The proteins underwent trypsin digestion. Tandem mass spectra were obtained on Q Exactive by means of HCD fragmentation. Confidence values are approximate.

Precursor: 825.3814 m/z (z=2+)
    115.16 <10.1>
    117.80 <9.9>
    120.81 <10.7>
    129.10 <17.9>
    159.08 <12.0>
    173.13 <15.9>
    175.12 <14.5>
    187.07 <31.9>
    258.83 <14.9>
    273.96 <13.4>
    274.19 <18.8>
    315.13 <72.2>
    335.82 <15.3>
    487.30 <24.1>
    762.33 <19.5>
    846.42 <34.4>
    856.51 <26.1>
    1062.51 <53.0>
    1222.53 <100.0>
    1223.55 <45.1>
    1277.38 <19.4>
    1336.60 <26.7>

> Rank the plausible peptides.
GEQLC(cam)SETEENVVR
Estimated probability: 99%
Lower-ranked matches: nothing close

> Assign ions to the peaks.
- 159.08: a_2
- 175.12: y_1
- 187.07: b_2
- 274.19: y_2
- 315.13: b_3
- 487.30: y_4
- 846.42: y_7
- 1062.51: y_9
- 1222.53: y_10

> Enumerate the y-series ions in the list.
y1, y2, y4, y7, y9 and y10.

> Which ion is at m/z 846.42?
Identity of m/z 846.42: y_7 - the last 7 residues (TEENVVR), charge 1+.

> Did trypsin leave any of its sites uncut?
The peptide contains none.